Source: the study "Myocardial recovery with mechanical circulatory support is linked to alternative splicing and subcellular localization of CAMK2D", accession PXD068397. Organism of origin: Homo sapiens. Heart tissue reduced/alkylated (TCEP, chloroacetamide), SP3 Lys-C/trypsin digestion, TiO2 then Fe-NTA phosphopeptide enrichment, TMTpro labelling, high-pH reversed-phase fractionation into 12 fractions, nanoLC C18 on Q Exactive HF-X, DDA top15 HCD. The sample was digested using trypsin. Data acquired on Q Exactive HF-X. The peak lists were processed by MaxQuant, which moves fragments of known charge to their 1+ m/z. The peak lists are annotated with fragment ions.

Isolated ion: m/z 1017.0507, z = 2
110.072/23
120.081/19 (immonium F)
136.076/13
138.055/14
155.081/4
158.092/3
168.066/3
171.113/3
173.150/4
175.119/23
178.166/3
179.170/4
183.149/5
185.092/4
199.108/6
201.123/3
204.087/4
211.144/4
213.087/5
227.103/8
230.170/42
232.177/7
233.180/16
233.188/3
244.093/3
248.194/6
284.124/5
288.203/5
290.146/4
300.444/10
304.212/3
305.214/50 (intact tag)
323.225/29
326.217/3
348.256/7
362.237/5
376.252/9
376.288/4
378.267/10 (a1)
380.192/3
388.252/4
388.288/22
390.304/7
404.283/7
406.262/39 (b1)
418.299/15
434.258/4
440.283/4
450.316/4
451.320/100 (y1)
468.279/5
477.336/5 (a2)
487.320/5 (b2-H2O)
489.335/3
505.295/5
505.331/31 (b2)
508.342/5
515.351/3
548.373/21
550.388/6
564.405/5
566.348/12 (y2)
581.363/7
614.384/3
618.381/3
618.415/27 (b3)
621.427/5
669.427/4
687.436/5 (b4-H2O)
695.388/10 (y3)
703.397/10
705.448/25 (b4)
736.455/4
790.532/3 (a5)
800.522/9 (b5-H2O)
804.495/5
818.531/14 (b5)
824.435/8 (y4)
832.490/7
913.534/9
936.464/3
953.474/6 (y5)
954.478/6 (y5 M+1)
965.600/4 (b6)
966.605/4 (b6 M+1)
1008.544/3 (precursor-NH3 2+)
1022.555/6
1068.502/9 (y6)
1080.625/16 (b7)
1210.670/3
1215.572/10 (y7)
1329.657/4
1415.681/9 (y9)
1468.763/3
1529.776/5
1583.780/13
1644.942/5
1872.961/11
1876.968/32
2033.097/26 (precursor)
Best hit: (+304.21)-TVLSLFDEEEDK(+304.21)
Match confidence: almost certain, 99%
Not ruled out: none
Modifications: a TMTpro tag on the N-terminus and a TMTpro tag on K12
Intensity explained: 45%
Neutral mass: 2032.087 Da
Stretches of unproven order: none